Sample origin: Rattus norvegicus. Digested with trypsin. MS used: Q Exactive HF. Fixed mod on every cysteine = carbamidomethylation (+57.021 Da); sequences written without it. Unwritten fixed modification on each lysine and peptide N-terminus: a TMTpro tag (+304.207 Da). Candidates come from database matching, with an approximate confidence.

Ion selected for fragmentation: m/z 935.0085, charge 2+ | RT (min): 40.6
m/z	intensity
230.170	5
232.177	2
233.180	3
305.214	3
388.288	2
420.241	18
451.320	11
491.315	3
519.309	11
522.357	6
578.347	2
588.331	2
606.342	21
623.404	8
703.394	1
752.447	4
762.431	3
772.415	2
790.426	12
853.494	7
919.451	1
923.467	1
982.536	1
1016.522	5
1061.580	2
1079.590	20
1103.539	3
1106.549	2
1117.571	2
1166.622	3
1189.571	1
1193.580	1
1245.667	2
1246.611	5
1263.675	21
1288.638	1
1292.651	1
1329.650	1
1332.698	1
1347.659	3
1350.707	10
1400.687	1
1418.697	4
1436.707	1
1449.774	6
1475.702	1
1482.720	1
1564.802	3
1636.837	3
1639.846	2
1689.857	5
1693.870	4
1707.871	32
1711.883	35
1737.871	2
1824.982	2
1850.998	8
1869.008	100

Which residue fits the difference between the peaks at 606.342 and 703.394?
With a residue mass of 97.053, proline (P) matches the gap of 97.052.

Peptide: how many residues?
It has 12 residues.

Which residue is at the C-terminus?
K, lysine.

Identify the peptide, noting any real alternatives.
DVSPSPETETAK
Estimated probability: 99%

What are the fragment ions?
mz,ion
1869.008,precursor
606.342,b3
1263.675,y9
1079.590,y7
420.241,b1
790.426,b5
519.309,b2
451.320,y1
1350.707,y10
623.404,y3
853.494,y5
522.357,y2
1449.774,y11
1246.611,b9
1016.522,b7
1418.697,b11
752.447,y4
1347.659,b10
305.214,tag ion
1166.622,y8
762.431,a5
491.315,a2
1117.571,b8
578.347,a3
588.331,b3-H2O
772.415,b5-H2O
1245.667,y9-H2O
1061.580,y7-H2O
1400.687,b11-H2O
982.536,y6
703.394,b4
1329.650,b10-H2O
1332.698,y10-H2O